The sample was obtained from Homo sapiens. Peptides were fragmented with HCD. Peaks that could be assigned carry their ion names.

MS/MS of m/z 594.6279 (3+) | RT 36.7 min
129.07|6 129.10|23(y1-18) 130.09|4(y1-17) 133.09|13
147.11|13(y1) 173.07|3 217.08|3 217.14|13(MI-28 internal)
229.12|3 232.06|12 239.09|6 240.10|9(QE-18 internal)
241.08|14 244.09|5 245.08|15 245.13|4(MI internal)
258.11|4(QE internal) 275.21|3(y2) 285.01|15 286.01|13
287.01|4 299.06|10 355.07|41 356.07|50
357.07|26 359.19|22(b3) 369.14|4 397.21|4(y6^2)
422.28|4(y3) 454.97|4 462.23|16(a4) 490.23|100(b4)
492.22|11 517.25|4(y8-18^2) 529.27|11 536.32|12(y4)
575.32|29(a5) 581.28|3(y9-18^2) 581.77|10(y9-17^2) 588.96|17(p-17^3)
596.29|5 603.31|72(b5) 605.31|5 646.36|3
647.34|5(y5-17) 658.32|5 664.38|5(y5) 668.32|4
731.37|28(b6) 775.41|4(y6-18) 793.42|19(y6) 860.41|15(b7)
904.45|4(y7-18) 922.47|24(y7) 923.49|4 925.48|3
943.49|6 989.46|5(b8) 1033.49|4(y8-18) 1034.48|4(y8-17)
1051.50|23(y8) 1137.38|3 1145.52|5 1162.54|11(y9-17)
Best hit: RMAMIQEEEQNFKK
Confidence in the match: 99%
Close rivals: nothing close
Chemical formula: C75H124N22O24S2
Theoretical neutral mass: 1780.8600 Da
Precursor error: +1.0 ppm
Intensity explained: 62%
Bonds covered: 11 of 13